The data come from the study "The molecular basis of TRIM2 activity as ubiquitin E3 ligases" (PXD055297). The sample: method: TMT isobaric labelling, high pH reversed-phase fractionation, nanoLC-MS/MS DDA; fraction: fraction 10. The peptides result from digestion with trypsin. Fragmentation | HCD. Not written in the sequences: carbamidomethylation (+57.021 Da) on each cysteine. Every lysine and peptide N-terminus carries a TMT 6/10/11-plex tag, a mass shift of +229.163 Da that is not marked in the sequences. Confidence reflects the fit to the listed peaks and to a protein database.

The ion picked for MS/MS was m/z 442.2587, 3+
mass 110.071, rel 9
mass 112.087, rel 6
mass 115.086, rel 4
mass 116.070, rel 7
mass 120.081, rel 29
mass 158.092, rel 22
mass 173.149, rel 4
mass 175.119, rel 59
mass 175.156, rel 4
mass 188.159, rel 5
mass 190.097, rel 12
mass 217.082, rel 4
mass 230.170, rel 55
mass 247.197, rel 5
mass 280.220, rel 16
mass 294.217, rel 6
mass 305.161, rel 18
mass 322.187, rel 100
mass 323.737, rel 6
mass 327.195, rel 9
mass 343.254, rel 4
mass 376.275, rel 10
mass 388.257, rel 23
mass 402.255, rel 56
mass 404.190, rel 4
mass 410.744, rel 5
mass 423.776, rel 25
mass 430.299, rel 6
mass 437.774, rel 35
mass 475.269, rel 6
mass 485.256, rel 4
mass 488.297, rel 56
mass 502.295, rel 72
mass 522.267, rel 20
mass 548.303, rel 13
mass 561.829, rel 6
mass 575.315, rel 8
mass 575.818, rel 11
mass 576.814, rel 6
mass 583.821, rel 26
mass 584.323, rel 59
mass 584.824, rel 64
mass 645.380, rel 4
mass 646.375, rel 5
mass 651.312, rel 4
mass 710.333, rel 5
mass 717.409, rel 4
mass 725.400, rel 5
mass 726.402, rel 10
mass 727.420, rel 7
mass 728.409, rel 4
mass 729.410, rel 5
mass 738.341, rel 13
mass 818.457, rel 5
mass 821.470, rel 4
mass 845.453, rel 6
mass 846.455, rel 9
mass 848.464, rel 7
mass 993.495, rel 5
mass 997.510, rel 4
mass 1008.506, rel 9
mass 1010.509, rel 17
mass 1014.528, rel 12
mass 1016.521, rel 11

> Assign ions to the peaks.
y1 +R 175.119; y2 +F 322.187; y4 +AE 522.267; y5 +E 651.312; y6 +S 738.341; b1++ +K 294.217; b3++ +SE 402.255; b4++ +A 437.774; b5++ +E 502.295; y1-NH3 158.092; y2-NH3 305.161; SE internal 217.082; immonium R-NH3 112.087; immonium F 120.081; whole tag 230.170

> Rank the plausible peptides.
KSEAEFR (confidence 0.99)